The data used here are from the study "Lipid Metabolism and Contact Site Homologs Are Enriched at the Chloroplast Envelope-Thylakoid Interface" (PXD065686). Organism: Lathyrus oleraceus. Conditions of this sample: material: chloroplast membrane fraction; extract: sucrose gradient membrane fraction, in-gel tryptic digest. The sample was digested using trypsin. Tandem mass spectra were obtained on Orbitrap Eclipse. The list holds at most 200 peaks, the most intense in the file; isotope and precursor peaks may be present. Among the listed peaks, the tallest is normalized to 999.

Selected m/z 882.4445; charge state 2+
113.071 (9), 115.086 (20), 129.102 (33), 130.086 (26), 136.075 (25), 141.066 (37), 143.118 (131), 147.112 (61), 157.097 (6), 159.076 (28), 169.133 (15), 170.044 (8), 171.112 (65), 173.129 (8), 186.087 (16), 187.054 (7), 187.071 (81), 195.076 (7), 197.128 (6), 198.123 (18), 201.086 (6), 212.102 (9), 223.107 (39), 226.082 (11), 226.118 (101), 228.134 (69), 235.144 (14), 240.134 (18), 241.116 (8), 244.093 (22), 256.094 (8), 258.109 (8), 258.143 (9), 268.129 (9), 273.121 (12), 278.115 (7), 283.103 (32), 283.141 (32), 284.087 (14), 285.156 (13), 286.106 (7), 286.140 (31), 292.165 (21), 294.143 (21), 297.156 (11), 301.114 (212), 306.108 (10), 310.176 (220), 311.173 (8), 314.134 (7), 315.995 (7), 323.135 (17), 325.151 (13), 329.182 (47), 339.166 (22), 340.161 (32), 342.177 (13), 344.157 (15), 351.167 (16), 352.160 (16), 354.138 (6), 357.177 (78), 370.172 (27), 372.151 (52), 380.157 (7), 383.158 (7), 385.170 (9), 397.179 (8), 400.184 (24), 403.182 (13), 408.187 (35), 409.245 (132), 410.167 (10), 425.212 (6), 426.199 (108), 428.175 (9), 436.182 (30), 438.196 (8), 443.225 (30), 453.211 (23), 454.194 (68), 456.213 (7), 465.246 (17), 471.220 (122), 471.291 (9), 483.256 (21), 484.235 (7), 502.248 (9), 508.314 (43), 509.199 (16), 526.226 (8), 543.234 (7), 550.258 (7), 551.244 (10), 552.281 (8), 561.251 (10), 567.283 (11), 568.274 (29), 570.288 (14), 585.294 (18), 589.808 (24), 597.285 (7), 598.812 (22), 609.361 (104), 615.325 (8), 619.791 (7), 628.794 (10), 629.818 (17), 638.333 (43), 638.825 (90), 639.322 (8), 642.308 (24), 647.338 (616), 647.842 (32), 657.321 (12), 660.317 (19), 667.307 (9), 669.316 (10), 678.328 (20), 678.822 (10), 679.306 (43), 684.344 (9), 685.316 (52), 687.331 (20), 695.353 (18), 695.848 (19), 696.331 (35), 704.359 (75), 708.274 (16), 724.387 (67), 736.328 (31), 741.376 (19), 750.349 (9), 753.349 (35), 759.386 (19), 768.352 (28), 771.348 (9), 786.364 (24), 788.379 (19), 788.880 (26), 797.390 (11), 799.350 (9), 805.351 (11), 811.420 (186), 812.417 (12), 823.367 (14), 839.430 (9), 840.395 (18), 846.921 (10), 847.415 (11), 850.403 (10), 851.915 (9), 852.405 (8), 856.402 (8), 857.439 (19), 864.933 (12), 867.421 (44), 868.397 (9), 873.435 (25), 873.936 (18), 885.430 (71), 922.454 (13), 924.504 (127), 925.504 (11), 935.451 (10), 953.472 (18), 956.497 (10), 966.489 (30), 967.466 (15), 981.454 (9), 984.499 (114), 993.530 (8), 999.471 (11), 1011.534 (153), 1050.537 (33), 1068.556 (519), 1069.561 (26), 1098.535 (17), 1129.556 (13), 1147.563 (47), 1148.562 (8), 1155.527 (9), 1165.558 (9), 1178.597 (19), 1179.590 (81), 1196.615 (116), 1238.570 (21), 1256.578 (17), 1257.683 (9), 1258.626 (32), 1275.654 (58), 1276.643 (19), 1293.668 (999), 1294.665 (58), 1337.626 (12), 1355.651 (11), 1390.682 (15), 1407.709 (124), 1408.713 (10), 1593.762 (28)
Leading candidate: AVGENPQGSLSDTVVYK, confident, 99%
Modified residues: none | Formula: C76H122N20O28 | Monoisotopic mass: 1762.8737 Da | Matched intensity: 77% | Backbone bonds with an ion: 16 of 16 | Protein: Uncharacterized protein (KIW84_065278, A0A9D5A9F7) | Measured neutral mass: 1762.874 Da | Stretches of unproven order: none
Fragment ions:
ion	m/z
y1	147.112
y2	310.176
y3	409.245
y4	508.314
y5	609.361
y6	724.387
y7	811.420
y8	924.504
y9	1011.534
y10	1068.556
y11	1196.615
y11 2+	598.812
y12	1293.668
y12 2+	647.338
y13	1407.709
y13 2+	704.359
y15	1593.762
y15 2+	797.390
y16 2+	846.921
b2	171.112
b3	228.134
b4	357.177
b5	471.220
b6	568.274
b7	696.331
b8	753.349
b10	953.472
b12	1155.527
b13	1256.578
b14	1355.651
y1-H2O	129.102
y1-NH3	130.086
y2-H2O	292.165
y9-H2O	993.530
y10-H2O	1050.537
y11-H2O	1178.597
y11-NH3	1179.590
y11-H2O 2+	589.808
y12-H2O	1275.654
y12-H2O 2+	638.333
y12-NH3 2+	638.825
y13-NH3	1390.682
y13-H2O 2+	695.353
y13-NH3 2+	695.848
y15-H2O 2+	788.379
y15-NH3 2+	788.880
b4-H2O	339.166
b5-H2O	453.211
b5-NH3	454.194
b6-H2O	550.258
b6-NH3	551.244
b7-NH3	679.306
b8-NH3	736.328
b10-H2O	935.451
b13-H2O	1238.570
b14-H2O	1337.626
a2	143.118
a4	329.182
a5	443.225
p-H2O 2+	873.435
internal-VG	157.097
internal-GE-CO	159.076
internal-QG	186.087
internal-GE	187.071
internal-PQ-CO	198.123
internal-NP	212.102
internal-EN-H2O	226.082
internal-PQ	226.118
internal-GSL-H2O	240.134
internal-EN	244.093
internal-GSL	258.143
internal-VGE-H2O	268.129
internal-QGS	273.121
internal-GEN-H2O	283.103
internal-PQG	283.141
internal-VGE	286.140
internal-GEN	301.114
internal-NPQ	340.161
internal-PQGS	370.172
internal-VGEN	400.184
internal-SLSD	403.182
internal-PQGSL	483.256
internal-PQGSLS	570.288
imm(Y)	136.075
y12-NH3 2+ 13C	639.322
y12 2+ 13C	647.842
y7 13C	812.417
y16 2+ 13C	847.415
p-H2O 2+ 13C	873.936
y8 13C	925.504
y10 13C	1069.561
y12 13C	1294.665
y13 13C	1408.713